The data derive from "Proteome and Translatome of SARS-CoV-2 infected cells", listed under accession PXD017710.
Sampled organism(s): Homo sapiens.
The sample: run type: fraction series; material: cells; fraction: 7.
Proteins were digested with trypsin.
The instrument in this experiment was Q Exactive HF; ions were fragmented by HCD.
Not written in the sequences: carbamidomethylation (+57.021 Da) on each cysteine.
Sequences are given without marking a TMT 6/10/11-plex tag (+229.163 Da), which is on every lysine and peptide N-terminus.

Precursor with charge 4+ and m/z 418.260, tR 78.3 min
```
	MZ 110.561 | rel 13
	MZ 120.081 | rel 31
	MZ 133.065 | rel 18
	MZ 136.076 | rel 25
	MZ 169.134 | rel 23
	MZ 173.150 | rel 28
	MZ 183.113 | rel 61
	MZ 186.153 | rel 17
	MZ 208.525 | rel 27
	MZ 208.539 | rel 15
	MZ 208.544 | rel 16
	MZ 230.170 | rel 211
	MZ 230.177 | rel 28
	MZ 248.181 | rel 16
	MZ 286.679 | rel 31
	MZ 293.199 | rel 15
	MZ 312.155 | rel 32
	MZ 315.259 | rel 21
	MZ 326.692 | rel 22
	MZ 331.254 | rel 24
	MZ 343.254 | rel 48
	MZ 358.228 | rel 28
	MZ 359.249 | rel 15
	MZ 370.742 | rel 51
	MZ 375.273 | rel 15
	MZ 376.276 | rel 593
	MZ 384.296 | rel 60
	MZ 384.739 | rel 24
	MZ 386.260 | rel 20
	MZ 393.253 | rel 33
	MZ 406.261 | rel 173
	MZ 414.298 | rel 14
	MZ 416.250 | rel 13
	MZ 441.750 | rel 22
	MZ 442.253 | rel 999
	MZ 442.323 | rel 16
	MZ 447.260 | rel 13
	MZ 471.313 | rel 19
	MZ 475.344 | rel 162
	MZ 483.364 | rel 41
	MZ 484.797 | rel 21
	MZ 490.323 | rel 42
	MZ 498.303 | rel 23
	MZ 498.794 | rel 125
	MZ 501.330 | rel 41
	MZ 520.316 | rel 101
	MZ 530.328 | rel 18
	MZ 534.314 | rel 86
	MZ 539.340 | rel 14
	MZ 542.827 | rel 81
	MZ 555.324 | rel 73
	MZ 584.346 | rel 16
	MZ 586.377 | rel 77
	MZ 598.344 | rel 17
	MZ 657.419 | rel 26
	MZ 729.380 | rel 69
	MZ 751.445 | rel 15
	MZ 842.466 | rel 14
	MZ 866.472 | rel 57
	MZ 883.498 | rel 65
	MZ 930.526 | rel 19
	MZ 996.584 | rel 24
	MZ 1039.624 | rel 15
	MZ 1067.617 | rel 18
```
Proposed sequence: WRPVDLAQVK (99%)
Modified residues: only the fixed ones
Chemical formula: C72[13C]8H130N18[15N]2O18
Theoretical neutral mass: 1669.0081 Da
Matched intensity: 66%
Bond coverage: 8 of 9
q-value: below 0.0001
Organism: Homo sapiens
Neutral mass: 1669.011 Da
Order not fixed by the main ion series: P3-V4
Fragment matches: 376.28 y1+, 475.34 y2+, 416.25 b1+, 286.68 b2++, 384.74 b4++, 883.50 b5+, 442.25 b5++, 996.58 b6+, 498.79 b6++, 1067.62 b7+, 534.31 b7++, 598.34 b8++, 359.25 y1-NH3+, 586.38 y3-NH3+, 657.42 y4-NH3+, 555.32 b2-NH3+, 326.69 b3-NH3++, 751.45 b4-NH3+, 866.47 b5-NH3+, 1039.62 a7+, 312.16 internal-PVD, 230.17 cleaved tag